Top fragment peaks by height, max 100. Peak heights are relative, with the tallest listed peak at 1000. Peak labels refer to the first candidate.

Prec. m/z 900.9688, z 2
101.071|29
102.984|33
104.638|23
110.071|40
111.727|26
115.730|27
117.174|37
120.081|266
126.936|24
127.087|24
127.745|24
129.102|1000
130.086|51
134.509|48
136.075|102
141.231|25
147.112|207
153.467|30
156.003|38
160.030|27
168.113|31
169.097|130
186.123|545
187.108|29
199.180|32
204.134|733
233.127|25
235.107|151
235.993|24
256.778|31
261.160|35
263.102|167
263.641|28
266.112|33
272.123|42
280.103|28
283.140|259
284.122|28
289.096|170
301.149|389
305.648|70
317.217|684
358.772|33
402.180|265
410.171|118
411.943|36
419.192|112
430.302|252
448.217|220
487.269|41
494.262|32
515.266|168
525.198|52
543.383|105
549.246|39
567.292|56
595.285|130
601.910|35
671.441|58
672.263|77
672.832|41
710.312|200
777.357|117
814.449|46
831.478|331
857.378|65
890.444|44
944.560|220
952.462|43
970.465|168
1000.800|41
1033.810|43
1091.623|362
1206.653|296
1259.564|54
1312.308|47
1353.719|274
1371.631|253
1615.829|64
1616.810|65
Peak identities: 147.112 y1 +K, 204.134 y2 +G, 317.217 y3 +L, 430.302 y4 +I, 543.383 y5 +L, 671.441 y6 +Q, 831.478 y7 +C[Carbamidomethyl], 944.560 y8 +I, 1091.623 y9 +F, 1206.653 y10 +D, 1353.719 y11 +F, 1615.829 y13 +DF, 186.123 b2 +GK, 301.149 b3 +D, 448.217 b4 +F, 595.285 b5 +F, 710.312 b6 +D, 857.378 b7 +F, 970.465 b8 +I, 1371.631 b11 +C[Carbamidomethyl]QL, 129.102 y1-H2O, 130.086 y1-NH3, 187.108 y2-NH3, 814.449 y7-NH3, 168.113 b2-H2O, 169.097 b2-NH3, 283.140 b3-H2O, 284.122 b3-NH3, 952.462 b8-H2O, 567.292 a5, 235.107 int DF-CO, 261.160 int FI, 263.102 int DF, 289.096 int C[Carbamidomethyl]Q, 402.180 int IC[Carbamidomethyl]Q, 410.171 int DFF, 515.266 int IC[Carbamidomethyl]QL, 525.198 int DFFD, 549.246 int FIC[Carbamidomethyl]Q, 101.071 imm Q, 120.081 imm F
Candidate: GKDFFDFIC[Carbamidomethyl]QLILGK
How sure: very high, 99%
Next best: none close
PTMs: carbamidomethylation on C9; Formula: C85H129N19O22S; Monoisotopic mass: 1799.9280 Da; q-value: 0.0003; Protein match: Fructose-2,6-bisphosphatase TIGAR (Tigar, Q8BZA9); Residues: 132-146; Species: Mus musculus

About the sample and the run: Biological source: Mus musculus. The study asks how reduced PABPN1 levels cause muscle wasting by comparing proteome and acetylome of mouse muscles expressing shRNA against PABPN1 with control muscles. Acetylated peptides were enriched with anti-acetyl-lysine beads and analysed alongside total proteomes. Muscle protein reduced (DTT), alkylated (IAA), trypsin-digested; acetyl-lysine peptides enriched with PTMScan immunoaffinity beads, C18 cleanup; one-hour gradient on Q Exactive HF, technical duplicates. Sample conditions: genotype: PABPN1 knockdown (shRNA); extract: acetyl-lysine peptide enrichment. The proteins were cleaved with trypsin.